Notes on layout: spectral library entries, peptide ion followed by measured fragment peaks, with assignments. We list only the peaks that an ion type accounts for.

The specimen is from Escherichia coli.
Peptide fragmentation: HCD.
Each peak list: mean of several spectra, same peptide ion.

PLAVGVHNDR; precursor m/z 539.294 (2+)
* 980.530		21 y9
* 867.443		59 y8
* 796.406		30 y7
* 697.337		55 y6
* 541.248		22 y4
* 524.222		13 y4-17
* 282.181		44 b3
* 237.136		16 internal VH
* 211.144		63 b2
* 209.140		34 internal VH-28
* 185.129		22 internal LA
* 183.149		100 a2
* 175.119		89 y1
* 158.092		14 y1-17
* 157.134		31 internal LA-28
* 110.071		78 Imm-H
Assignment confidence: very high, 99%